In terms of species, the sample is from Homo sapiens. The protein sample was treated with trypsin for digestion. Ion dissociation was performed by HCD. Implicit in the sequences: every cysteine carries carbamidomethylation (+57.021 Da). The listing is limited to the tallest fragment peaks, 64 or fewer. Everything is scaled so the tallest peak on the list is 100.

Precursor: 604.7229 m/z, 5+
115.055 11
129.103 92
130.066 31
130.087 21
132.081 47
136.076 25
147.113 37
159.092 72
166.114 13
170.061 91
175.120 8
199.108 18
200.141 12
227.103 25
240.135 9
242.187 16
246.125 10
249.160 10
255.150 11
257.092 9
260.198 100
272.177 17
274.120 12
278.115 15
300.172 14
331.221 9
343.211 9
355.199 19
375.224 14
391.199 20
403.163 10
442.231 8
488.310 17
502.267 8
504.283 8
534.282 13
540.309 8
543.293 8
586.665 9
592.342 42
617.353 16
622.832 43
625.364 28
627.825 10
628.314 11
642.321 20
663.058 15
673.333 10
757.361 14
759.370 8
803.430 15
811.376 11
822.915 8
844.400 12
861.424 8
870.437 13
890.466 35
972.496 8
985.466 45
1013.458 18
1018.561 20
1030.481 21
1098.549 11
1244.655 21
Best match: TLAESMGIEVKLYNLLPEKSWEIDLK
Estimated probability: 90%
PTMs: none; Molecular formula: C138H223N31O42S; Calculated monoisotopic mass: 3018.5988 Da; Mass error: -6.8 ppm; Share of listed intensity explained: 47%; Bonds covered: 9 of 25; Neutral mass: 3018.578 Da; Order not shown by the fragments: T1-L16, P17-E18
Explained peaks: y1-H2O+ = 129.103, y1-NH3+ = 130.087, immonium Y = 136.076, y1+ = 147.113, immonium W = 159.092, y2-H2O+ = 242.187, y2+ = 260.198, y5-H2O++ = 300.172, internal PEK = 355.199, y3+ = 375.224, internal LYN = 391.199, internal SWE = 403.163, internal PEKS = 442.231, y4+ = 488.310, internal LYNL = 504.283, y5+ = 617.353, y10++ = 622.832, internal PEKSW = 628.314, y6+ = 803.430, y7+ = 890.466, y8+ = 1018.561, y10+ = 1244.655